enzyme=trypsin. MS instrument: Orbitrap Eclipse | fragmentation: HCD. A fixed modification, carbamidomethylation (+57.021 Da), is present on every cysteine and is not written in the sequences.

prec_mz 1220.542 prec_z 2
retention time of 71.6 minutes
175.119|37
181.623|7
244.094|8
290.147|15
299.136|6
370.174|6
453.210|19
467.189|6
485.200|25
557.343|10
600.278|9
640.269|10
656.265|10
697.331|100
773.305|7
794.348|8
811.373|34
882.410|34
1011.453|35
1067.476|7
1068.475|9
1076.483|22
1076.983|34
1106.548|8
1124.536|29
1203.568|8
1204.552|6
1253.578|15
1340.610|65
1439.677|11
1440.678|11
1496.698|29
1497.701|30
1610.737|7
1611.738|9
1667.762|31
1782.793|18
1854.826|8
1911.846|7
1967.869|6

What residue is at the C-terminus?
Arginine (R)

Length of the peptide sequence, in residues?
It contains 25 residues.

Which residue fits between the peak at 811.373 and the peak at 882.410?
A residue mass of 71.037, that of alanine (A), matches the observed gap of 71.037.

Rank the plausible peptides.
GSGSPSGGADGNGVSELEANPFYDR (99%)

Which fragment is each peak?
- y1, 175.119
- internal-GAD, 244.094
- y2, 290.147
- internal-PSGG, 299.136
- internal-PSGGA, 370.174
- y3, 453.210
- internal-PSGGAD, 485.200
- y4, 600.278
- b9-H2O, 640.269
- y5, 697.331
- b10, 773.305
- y6-NH3, 794.348
- y6, 811.373
- y7, 882.410
- y8, 1011.453
- y21-H2O++, 1067.476
- y21++, 1076.483
- y21++ iso1, 1076.983
- y9, 1124.536
- y10, 1253.578
- y11, 1340.610
- y12, 1439.677
- y12 iso1, 1440.678
- y13, 1496.698
- y13 iso1, 1497.701
- y14, 1610.737
- y14 iso1, 1611.738
- y15, 1667.762
- y16, 1782.793
- y19, 1967.869

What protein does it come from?
ATP synthase mitochondrial F1 complex assembly factor 1 isoform X1 (Atpaf1, A0A9J7FEP6), residues 75 to 99.

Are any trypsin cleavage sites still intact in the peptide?
Zero missed sites.

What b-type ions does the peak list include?
b10.